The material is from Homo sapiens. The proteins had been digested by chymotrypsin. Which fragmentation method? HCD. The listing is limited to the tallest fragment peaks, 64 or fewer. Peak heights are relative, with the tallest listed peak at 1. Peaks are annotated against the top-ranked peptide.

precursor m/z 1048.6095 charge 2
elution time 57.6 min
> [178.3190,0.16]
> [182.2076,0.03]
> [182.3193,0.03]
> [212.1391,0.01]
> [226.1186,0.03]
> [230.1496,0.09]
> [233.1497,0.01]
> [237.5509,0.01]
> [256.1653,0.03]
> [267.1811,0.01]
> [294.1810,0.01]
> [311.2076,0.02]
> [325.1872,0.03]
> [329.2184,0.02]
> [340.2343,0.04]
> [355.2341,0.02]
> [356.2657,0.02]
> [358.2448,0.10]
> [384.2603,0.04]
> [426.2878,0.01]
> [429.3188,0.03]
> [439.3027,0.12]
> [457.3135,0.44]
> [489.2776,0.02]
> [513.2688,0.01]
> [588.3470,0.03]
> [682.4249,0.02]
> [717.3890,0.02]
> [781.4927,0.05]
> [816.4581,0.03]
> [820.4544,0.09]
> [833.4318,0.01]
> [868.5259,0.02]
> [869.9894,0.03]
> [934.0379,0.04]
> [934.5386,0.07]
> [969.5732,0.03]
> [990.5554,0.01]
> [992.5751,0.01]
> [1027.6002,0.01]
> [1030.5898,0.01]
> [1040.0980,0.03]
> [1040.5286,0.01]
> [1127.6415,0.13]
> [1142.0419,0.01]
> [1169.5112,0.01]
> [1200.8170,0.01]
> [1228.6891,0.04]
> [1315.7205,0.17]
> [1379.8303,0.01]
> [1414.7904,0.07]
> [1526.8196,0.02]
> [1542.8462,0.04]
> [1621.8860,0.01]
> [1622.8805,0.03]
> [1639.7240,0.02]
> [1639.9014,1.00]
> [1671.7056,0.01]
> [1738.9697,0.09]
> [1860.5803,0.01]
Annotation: y4 = 489.2776; y5 +V = 588.3470; y6 +E = 717.3890; y7 +V = 816.4581; y9 +TL = 1030.5898; y10 +P = 1127.6415; y11 +T = 1228.6891; y12 +S = 1315.7205; y13 +V = 1414.7904; y14 +Q = 1542.8462; y15 +P = 1639.9014; y15++ = 820.4544; y16 +V = 1738.9697; y16++ = 869.9894; y17++ +K = 934.0379; b2 +TK = 230.1496; b3 +K = 358.2448; b4 +V = 457.3135; b6 +PQ = 682.4249; b7 +V = 781.4927; b8 +S = 868.5259; b9 +T = 969.5732; b13 = 1379.8303; y15-H2O = 1621.8860; y15-NH3 = 1622.8805; b2-H2O = 212.1391; b3-H2O = 340.2343; b4-H2O = 439.3027; a4 = 429.3188; precursor-NH3++ = 1040.0980; int PQ = 226.1186; int VPQ = 325.1872; int KKV = 356.2657; int PQVST = 513.2688; y17++ isotope = 934.5386
Best match: TKKVPQVSTPTLVEVSRNL (99%)
Elemental formula: C92H162N26O29; Calculated mass: 2095.2001 Da; Intensity explained: 84%; Backbone bonds with an ion: 13 of 18; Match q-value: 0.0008; Protein: Albumin (ALB, P02768); Position in protein: 436-454; Species: Homo sapiens; Neutral mass: 2095.204 Da; Order taken from the database: T1-K2, T11-L12, S16-L19